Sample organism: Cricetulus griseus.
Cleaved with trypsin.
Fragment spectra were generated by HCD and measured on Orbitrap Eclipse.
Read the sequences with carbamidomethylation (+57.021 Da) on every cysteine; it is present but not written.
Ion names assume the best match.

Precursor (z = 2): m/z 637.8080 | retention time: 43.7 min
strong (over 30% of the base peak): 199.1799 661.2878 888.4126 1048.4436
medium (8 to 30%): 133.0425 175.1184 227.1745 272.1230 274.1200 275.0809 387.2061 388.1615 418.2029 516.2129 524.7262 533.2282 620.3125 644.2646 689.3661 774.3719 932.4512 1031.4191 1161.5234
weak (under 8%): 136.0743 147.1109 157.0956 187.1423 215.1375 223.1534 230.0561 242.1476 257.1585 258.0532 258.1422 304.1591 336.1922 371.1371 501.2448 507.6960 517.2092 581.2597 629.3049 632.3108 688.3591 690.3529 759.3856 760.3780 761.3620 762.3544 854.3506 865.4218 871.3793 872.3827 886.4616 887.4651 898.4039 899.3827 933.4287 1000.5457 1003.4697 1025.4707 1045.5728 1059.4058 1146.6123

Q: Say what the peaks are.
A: 1048.4436 is y8; 199.1799 is a2; 888.4126 is y7; 661.2878 is y5; 774.3719 is y6; 133.0425 is immonium C(cam); 227.1745 is b2; 533.2282 is y4; 275.0809 is CN internal; 175.1184 is y1; 418.2029 is y3; 1031.4191 is y8-NH3; 524.7262 is y8²⁺; 388.1615 is ICN internal; 387.2061 is b3; 1161.5234 is y9; 274.1200 is IC internal; 644.2646 is y5-NH3; 501.2448 is b4; 871.3793 is y7-NH3; 304.1591 is y2; 242.1476 is LQ internal

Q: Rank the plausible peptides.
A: IICNLQDNER
Assignment confidence: very high, 99%